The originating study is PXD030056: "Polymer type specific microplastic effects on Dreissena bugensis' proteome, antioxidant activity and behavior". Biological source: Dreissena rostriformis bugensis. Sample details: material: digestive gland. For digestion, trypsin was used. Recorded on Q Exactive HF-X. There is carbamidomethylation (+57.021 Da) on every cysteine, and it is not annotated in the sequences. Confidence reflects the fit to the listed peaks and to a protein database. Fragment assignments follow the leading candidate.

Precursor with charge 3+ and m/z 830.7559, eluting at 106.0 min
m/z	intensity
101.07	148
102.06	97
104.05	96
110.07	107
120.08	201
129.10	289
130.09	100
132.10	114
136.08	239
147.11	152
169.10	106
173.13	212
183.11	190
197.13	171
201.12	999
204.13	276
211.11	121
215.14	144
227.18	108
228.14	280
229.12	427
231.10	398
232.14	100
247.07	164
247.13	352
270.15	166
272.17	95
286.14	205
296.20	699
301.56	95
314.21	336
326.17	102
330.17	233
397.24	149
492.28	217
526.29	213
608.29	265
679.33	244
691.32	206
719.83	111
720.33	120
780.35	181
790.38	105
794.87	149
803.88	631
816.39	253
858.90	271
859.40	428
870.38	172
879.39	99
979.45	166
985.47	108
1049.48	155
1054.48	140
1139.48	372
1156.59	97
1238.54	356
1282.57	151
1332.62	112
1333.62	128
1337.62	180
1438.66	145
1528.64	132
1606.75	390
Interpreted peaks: y1 = 147.11; y2 = 204.13; y6 = 608.29; y7 = 679.33; y8 = 816.39; y9 = 979.45; y10 = 1139.48; y11 = 1238.54; y12 = 1337.62; y13 = 1438.66; y13 2+ = 719.83; y15 = 1606.75; y15 2+ = 803.88; b2 = 201.12; b3 = 314.21; y1-H2O = 129.10; y1-NH3 = 130.09; y15-H2O 2+ = 794.87; y16-H2O 2+ = 858.90; y16-NH3 2+ = 859.40; b2-H2O = 183.11; b3-H2O = 296.20; a2 = 173.13; internal-PA = 169.10; internal-TE = 231.10; internal-PAT = 270.15; internal-VTE = 330.17; Q immonium = 101.07; E immonium = 102.06; H immonium = 110.07; Y immonium = 136.08; y13 2+ isotope = 720.33
Hits: {"ISLVTEIQPATVVCYHATTSDGK": "99%"}
Chemical formula: C108H176N28O37S | Theoretical neutral mass: 2489.2472 Da | Explained intensity: 63% | Bond coverage: 13 of 22 | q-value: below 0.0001 | Stretches of unproven order: I1-S2, V4-Q8, P9-A10, T18-D21